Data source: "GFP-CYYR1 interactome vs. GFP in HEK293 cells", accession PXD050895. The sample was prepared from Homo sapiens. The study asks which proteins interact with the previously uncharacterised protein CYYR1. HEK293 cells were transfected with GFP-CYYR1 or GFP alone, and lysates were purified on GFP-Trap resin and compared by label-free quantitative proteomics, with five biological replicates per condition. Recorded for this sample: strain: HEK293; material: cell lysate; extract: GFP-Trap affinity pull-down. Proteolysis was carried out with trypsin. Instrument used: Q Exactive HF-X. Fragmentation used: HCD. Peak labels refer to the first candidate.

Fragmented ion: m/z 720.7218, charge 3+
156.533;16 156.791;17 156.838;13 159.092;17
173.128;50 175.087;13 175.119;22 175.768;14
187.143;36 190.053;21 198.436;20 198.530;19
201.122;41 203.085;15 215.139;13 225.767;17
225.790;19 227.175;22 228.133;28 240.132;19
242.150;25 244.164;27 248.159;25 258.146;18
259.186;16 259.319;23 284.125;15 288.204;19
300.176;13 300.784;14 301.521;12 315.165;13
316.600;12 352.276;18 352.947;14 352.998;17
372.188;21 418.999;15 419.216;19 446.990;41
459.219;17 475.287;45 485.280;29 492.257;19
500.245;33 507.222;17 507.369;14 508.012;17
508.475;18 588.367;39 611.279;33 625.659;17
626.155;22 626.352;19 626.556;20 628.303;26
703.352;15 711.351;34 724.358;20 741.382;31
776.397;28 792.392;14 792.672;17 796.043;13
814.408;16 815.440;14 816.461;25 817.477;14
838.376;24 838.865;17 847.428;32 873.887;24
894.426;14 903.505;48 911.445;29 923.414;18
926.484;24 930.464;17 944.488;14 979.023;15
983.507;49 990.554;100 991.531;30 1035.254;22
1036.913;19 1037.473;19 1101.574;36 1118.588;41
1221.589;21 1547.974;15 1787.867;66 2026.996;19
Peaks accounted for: [(240.13, "b3-H2O+"), (242.15, "int. GAI"), (248.16, "y2+"), (258.15, "b3+"), (372.19, "b4+"), (475.29, "y4+"), (500.25, "b5+"), (588.37, "y5+"), (611.28, "b7-NH3+"), (628.30, "b7+"), (724.36, "b8-NH3+"), (741.38, "b8+"), (903.51, "y8+"), (911.45, "b10-H2O+"), (990.55, "y9+"), (1101.57, "y10-NH3+"), (1118.59, "y10+")]
Rank 1: SGLNQGAISTLQSSDILNLTK
How sure: very high
Next best: -
Molecular formula: C91H158N26O34; Theoretical neutral mass: 2159.1434 Da; Error: +0.1 ppm; Intensity explained: 27%; Source protein: E3 ubiquitin-protein ligase HECTD1 (HECTD1, Q9ULT8); Position in protein: 1961-1981; Neutral mass: 2159.144 Da